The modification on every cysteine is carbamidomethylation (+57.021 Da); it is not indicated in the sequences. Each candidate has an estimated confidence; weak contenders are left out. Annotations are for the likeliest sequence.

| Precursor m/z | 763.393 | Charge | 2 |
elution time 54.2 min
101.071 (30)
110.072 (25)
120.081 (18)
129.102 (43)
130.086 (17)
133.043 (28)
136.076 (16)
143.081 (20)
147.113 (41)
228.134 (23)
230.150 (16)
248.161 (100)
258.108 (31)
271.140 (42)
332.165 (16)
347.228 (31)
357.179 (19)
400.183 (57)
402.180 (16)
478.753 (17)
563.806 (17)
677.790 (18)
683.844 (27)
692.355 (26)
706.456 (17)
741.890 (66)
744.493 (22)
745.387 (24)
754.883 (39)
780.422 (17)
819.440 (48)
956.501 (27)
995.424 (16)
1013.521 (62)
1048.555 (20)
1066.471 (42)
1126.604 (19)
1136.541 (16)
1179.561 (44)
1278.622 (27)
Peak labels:
mz,ion
147.113,y1
248.161,y2
347.228,y3
819.440,y8
956.501,y9
478.753,y9++
1013.521,y10
1126.604,y11
563.806,y11++
692.355,y13++
143.081,b1
271.140,b2
400.183,b3
1066.471,b10
1179.561,b11
1278.622,b12
129.102,y1-H2O
130.086,y1-NH3
230.150,y2-H2O
745.387,y7-NH3
683.844,y13-NH3++
754.883,parent-NH3++
258.108,internal QE
101.071,imm Q
110.072,imm H
133.043,imm C(cam)
First choice: (carb)-VQELGHGCAALVTK
Certainty: 99%
Other contenders: none found
Formula: C64H108N20O21S | Monoisotopic mass: 1524.7719 Da | Protein: Talin-1 (TLN1, Q9Y490) | Location: 1920-1933 | Neutral mass: 1524.771 Da | Order not shown by the fragments: G7-A10

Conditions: This one is from Homo sapiens. Sample conditions: extract: whole proteome; method: triplex SILAC (light/medium/heavy), basic reversed-phase fractionation, Q Exactive; silac mix: light DMSO, medium lenalidomide 1 uM, heavy lenalidomide 10 uM; fraction: 02. Proteolysis was carried out with trypsin. Peptide fragmentation: HCD.